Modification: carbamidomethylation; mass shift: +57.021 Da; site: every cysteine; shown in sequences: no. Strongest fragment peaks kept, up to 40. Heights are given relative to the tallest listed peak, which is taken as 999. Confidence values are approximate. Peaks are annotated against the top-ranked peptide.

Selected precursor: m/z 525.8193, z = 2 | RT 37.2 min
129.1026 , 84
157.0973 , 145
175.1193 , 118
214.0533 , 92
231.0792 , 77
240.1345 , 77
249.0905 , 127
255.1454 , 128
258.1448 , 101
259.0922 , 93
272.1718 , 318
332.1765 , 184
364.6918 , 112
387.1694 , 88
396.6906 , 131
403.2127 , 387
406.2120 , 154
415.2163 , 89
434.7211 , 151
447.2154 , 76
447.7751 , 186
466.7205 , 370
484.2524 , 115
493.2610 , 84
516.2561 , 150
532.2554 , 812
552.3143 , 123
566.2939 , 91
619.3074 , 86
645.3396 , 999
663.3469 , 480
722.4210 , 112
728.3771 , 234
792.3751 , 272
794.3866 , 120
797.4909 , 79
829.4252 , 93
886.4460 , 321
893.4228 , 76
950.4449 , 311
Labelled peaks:
a2+: 129.1026
b2+: 157.0973
y8++: 447.7751
y7+: 797.4909
Sequence: GVPSILLHSK (low)

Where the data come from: The sample is from Moorella thermoacetica ATCC 39073. The proteins had been digested by trypsin. Fragmentation was carried out by HCD, with Orbitrap Fusion Lumos as the instrument.